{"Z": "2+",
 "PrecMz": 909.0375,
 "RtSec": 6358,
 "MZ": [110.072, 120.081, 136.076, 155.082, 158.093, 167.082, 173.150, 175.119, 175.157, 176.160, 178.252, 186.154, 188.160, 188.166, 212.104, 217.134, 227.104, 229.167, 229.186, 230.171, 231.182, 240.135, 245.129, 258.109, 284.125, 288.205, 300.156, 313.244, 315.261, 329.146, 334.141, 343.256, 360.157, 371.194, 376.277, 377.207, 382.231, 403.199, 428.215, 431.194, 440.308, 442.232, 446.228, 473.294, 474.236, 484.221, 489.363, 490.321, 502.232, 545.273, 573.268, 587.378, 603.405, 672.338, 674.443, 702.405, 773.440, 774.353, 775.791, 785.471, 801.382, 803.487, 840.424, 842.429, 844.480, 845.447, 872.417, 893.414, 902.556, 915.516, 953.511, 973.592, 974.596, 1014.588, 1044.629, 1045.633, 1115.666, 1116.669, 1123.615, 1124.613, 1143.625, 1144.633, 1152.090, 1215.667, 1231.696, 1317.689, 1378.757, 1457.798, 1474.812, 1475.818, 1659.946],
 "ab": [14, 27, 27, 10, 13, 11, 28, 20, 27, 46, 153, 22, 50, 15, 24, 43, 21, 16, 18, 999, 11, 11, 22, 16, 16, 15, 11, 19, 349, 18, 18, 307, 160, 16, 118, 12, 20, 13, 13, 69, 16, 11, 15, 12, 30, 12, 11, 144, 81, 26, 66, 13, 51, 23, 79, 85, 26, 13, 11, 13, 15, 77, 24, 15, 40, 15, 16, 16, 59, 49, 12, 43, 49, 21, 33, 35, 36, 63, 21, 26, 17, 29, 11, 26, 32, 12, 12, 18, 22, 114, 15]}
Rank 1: [+229.1629]-IPFDAAAVEAINK[+229.1629]
Assignment confidence: confident
Mods: a TMT 6/10/11-plex tag on the N-terminus and a TMT 6/10/11-plex tag on K13
Elemental formula: C78[13C]8H139N17[15N]2O23
Calculated monoisotopic mass: 1816.0500 Da
Precursor error: +5.7 ppm
Bond coverage: 12 of 12
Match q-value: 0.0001
Protein match: Cobyrinic acid ac-diamide synthase (Dhaf_1984, B8FRA9)
Protein positions: 247-259
Residues whose order the peaks leave open: none
Ions assigned:
| m/z | ion |
|---|---|
| 120.081 | imm(F) |
| 230.171 | intact tag |
| 258.109 | int(DAA) |
| 300.156 | int(AVE) |
| 315.261 | a1 |
| 329.146 | int(DAAA) |
| 334.141 | int(FDA) |
| 343.256 | b1 |
| 360.157 | int(PFD) |
| 371.194 | int(AAVE) |
| 376.277 | y1 |
| 428.215 | int(EAIN) |
| 431.194 | int(PFDA) |
| 440.308 | b2 |
| 473.294 | y2-NH3 |
| 490.321 | y2 |
| 502.232 | int(PFDAA) |
| 573.268 | int(PFDAAA) |
| 587.378 | b3 |
| 603.405 | y3 |
| 674.443 | y4 |
| 702.405 | b4 |
| 773.440 | b5 |
| 785.471 | y5-H2O |
| 803.487 | y5 |
| 844.480 | b6 |
| 902.556 | y6 |
| 915.516 | b7 |
| 973.592 | y7 |
| 974.596 | y7 M+1 |
| 1014.588 | b8 |
| 1044.629 | y8 |
| 1045.633 | y8 M+1 |
| 1115.666 | y9 |
| 1143.625 | b9 |
| 1457.798 | y12-NH3 |
| 1474.812 | y12 |

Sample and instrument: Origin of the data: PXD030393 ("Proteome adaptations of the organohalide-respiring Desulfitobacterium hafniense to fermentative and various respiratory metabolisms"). Sample species: Desulfitobacterium hafniense DCB-2. Recorded for this sample: strain: DCB-2; material: cells; extract: OFF-Gel peptide fraction; fraction: 01. The protein sample was treated with trypsin for digestion. Setup: Orbitrap Fusion Lumos, HCD.